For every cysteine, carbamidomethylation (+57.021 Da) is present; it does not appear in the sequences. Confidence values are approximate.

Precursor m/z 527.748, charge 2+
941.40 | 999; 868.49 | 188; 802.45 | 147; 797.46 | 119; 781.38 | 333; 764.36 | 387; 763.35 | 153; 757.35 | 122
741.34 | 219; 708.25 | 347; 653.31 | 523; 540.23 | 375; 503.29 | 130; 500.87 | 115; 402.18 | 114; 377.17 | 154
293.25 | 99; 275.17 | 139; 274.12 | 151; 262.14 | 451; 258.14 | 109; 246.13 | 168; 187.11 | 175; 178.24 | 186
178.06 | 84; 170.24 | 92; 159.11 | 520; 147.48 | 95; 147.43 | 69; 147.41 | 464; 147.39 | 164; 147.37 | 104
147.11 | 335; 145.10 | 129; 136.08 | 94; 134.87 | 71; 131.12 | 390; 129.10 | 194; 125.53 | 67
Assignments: 941.40: y7 | 653.31: y5 | 262.14: y2 | 764.36: y6-NH3 | 540.23: y4 | 147.11: y1 | 781.38: y6 | 129.10: y1-H2O | 246.13: a2 | 377.17: y3 | 763.35: y6-H2O | 274.12: b2 | 402.18: b3 | 136.08: Y immonium
Candidate sequences: {"ICQLYDDK": 0.99}
Elemental formula: C45H71N11O16S | Calculated mass: 1053.4801 Da | Explained intensity: 50% | Neutral mass: 1053.481 Da

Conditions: Species in the dataset: Spodoptera frugiperda and Trichoplusia ni. Enzymatic digestion was performed using trypsin. These are deconvoluted peaks, so an ion of higher charge, the precursor included, can appear at its 1+ m/z.